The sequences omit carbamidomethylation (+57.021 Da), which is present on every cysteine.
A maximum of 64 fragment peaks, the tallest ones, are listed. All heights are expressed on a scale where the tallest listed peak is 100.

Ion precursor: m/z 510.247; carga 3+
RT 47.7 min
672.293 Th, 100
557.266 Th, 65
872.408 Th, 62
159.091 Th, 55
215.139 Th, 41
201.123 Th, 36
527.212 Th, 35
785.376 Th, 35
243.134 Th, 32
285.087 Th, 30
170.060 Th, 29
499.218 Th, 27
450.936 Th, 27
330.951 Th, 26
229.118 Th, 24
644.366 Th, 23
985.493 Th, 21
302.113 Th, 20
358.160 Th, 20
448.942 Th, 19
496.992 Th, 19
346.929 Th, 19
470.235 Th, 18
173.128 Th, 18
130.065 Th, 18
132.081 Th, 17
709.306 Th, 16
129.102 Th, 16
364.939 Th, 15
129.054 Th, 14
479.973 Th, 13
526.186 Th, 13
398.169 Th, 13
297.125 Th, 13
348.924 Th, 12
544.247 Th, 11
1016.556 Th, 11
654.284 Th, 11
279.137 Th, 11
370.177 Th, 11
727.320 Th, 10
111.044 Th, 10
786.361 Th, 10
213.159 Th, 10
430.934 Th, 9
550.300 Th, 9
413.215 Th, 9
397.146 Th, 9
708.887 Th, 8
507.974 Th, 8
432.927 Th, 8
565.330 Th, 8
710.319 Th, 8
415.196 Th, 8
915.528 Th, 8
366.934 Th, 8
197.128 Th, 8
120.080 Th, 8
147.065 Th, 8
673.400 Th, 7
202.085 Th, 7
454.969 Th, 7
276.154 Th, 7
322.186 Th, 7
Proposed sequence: WDLEISLDSGHEK (confidence 0.70); alternatively WN[Deamidated]LEISLDSGHEK (confidence 0.20)
The evidence is split between these peptides.
Neutral mass: 1527.719 Da
Peak labels for the leading candidate:
m/z 672.293: y(6)
m/z 557.266: y(5)
m/z 872.408: y(8)
m/z 159.091: imm(W)
m/z 785.376: y(7)
m/z 985.493: y(9)
m/z 302.113: b(2)
m/z 358.160: internal DLE
m/z 470.235: y(4)
m/z 129.102: y(1)-H2O
m/z 654.284: y(6)-H2O
m/z 279.137: y(5)^2
m/z 413.215: y(3)
m/z 397.146: internal DSGH
m/z 415.196: b(3)
m/z 276.154: y(2)

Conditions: The biological source of the sample is Homo sapiens. Protease used: trypsin. Ion dissociation was performed by HCD.